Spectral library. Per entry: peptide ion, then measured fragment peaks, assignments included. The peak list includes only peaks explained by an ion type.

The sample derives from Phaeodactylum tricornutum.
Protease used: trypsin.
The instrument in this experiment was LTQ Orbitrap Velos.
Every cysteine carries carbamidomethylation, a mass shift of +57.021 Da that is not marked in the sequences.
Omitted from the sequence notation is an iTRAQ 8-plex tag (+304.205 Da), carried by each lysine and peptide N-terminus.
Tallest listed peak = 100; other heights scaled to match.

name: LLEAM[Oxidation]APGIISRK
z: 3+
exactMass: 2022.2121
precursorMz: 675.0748
moz: [1145.74,1074.69,949.53,878.49,814.50,807.53,803.47,771.47,746.92,731.46,715.43,714.93,682.41,677.42,669.40,660.42,653.74,650.41,573.37,537.85,531.38,451.32,418.29,390.30,305.21]
abundance: [3,16,3,3,3,3,10,11,6,7,5,4,4,3,3,9,100,6,6,15,10,3,28,3,7]
label: ["y8","y7","b6","b5","b5-CH4SO","y4","y12 2+","y12-CH4SO 2+","y11 2+","b4","y11-CH4SO 2+ isotope","y11-CH4SO 2+","y10 2+","y3-NH3","prec-NH3 3+","b3","prec-CH4SO 3+","y10-CH4SO 2+","y8 2+","y7 2+","b2","y1","b1","a1","cleaved tag"]
Certainty: 99%